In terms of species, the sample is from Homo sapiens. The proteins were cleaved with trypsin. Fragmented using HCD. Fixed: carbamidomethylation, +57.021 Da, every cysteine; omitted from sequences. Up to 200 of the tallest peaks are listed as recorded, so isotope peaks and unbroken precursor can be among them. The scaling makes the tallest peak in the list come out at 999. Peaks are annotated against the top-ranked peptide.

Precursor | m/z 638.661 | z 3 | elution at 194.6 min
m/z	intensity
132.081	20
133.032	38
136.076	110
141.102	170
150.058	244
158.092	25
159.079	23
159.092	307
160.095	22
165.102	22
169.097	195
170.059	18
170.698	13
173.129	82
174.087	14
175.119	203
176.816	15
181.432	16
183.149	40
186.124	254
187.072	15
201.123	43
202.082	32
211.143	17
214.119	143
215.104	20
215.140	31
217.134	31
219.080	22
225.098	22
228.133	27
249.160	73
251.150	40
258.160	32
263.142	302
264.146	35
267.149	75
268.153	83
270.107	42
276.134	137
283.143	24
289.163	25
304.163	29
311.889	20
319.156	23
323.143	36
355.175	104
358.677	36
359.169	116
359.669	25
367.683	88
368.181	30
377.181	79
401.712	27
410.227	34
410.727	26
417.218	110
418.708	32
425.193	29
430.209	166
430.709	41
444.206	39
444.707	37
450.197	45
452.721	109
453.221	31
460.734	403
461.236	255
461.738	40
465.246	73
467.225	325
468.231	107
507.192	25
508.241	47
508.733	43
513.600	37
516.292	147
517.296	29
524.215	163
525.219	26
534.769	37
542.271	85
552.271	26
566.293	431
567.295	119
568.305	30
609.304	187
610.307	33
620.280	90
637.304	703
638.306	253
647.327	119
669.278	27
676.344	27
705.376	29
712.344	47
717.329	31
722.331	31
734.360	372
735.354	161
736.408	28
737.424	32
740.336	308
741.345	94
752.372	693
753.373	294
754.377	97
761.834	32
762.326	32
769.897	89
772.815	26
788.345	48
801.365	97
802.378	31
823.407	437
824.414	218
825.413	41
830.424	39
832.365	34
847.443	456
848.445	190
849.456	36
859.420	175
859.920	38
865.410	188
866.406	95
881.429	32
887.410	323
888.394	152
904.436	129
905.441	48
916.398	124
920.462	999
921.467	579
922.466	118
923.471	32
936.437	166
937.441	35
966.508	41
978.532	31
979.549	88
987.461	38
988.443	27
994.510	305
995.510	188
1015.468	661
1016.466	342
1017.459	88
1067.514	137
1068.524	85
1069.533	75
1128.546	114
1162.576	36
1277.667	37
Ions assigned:
175.119: y1+ +R
304.163: y2+ +E
467.225: y3+ +Y
566.293: y4+ +V
752.372: y5+ +W
823.407: y6+ +A
920.462: y7+ +P
460.734: y7++
1277.667: y10+ +PIF
202.082: b2+ +NS
524.215: b5+ +GQH
319.156: b6++ +L
734.360: b7+ +P
367.683: b7++
847.443: b8+ +I
994.510: b9+ +F
158.092: y1-NH3+
450.197: y3-NH3+
735.354: y5-NH3+
507.192: b5-NH3+
620.280: b6-NH3+
717.329: b7-NH3+
358.677: b7-H2O++
359.169: b7-NH3++
830.424: b8-NH3+
174.087: a2+
141.102: int(PA-CO)
169.097: int(PA)
183.149: int(LP-CO)
211.143: int(LP)
251.150: int(HL)
323.143: int(GQH)
355.175: int(PAW)
136.076: imm. Y
159.092: imm. W
160.095: imm. W 13C
359.669: b7-NH3++ 13C
368.181: b7++ 13C
461.236: y7++ 13C
461.738: y7++ 13C2
468.231: y3+ 13C
525.219: b5+ 13C
567.295: y4+ 13C
753.373: y5+ 13C
754.377: y5+ 13C2
824.414: y6+ 13C
825.413: y6+ 13C2
848.445: b8+ 13C
849.456: b8+ 13C2
921.467: y7+ 13C
922.466: y7+ 13C2
923.471: y7+ 13C3
995.510: b9+ 13C
Leading candidate: NSGQHLPIFPAWVYER, probability 99%
Modified residues: none
Share of listed intensity explained: 50%
Cleavages seen: 12 of 15
Organism: Homo sapiens
Precursor neutral mass: 1912.961 Da
Order taken from the database: N1-S2, G3-H5